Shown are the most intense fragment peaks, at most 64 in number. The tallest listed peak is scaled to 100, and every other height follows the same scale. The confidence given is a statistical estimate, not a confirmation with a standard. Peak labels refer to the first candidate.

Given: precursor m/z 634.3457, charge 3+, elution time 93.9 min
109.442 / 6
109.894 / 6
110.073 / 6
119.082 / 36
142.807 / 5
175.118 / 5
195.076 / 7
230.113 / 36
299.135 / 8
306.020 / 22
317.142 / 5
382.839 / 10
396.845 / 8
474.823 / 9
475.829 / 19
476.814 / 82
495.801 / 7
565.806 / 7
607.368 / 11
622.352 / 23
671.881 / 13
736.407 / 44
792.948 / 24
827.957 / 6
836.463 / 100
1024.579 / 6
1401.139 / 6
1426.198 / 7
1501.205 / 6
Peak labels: y1 at 175.118, y4 at 607.368, y9^2 at 565.806, y10^2 at 622.352, y11^2 at 671.881, y12^2 at 736.407, y13^2 at 792.948, y14^2 at 836.463, b2 at 230.113, b3 at 317.142, y14-NH3^2 at 827.957, b3-H2O at 299.135, Imm-H at 110.073
Putative peptide: TQSIEVLTLHGDIRYR (high, 99%)
Modified residues: none
Protein match: Low-density lipoprotein receptor-related protein 2 (LRP2, P98164)
Organism: Homo sapiens
Stretches of unproven order: T1-Q2, T8-D12, I13-Y15

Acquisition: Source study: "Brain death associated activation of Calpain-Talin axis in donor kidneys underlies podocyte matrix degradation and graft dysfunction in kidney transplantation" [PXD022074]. Origin (species): Homo sapiens. Experimental condition: run type: fraction series; material: kidney cortex biopsy, pooled; fraction: gel slice 01. Digest: trypsin. The data come from Q Exactive HF.